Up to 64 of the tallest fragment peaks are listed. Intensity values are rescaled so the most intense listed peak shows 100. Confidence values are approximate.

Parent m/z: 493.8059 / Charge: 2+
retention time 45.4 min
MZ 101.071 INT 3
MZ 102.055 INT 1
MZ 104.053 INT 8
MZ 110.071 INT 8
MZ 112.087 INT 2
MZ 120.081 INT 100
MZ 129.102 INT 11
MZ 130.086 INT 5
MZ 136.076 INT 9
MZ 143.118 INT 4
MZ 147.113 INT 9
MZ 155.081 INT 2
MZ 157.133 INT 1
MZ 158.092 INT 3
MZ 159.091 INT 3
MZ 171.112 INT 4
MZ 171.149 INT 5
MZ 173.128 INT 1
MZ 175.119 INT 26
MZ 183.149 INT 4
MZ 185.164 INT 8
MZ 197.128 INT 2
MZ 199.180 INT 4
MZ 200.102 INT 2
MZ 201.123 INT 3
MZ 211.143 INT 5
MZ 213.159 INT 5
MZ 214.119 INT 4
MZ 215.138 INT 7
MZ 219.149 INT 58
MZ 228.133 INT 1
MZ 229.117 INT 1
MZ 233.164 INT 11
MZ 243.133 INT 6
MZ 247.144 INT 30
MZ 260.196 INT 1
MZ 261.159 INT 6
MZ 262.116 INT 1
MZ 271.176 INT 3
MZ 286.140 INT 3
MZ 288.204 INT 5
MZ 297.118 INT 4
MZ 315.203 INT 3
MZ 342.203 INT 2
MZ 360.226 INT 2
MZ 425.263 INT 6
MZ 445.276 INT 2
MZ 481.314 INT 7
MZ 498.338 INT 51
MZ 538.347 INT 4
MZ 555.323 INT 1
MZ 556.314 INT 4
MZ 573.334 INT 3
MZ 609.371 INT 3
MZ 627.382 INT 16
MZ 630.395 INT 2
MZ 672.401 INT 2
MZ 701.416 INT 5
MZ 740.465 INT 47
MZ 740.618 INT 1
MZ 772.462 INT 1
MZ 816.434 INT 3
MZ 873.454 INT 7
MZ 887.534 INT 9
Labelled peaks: 175.119: y(1) | 288.204: y(2) | 498.338: y(4) | 627.382: y(5) | 740.465: y(6) | 887.534: y(7) | 247.144: b(2) | 360.226: b(3) | 158.092: y(1)-NH3 | 271.176: y(2)-NH3 | 481.314: y(4)-NH3 | 609.371: y(5)-H2O | 219.149: a(2) | 183.149: int. PL-CO | 211.143: int. PL | 215.138: int. LE-CO | 233.164: int. FL-CO | 243.133: int. LE | 261.159: int. FL | 102.055: E immonium | 112.087: R-NH3 immonium | 120.081: F immonium
Candidate: VFLEPLLR, very strong
PTMs: none | Mass error: +1.2 ppm | Stretches of unproven order: P5-L6

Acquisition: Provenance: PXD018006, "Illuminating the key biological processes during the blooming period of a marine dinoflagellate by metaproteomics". Organism: Prorocentrum donghaiense. Sample conditions: material: cells (field phytoplankton); setting: coastal sea, dinoflagellate bloom area; extract: tryptic peptides, high-pH reversed-phase fraction. Digestion enzyme: trypsin. Which instrument and fragmentation? Q Exactive HF and HCD.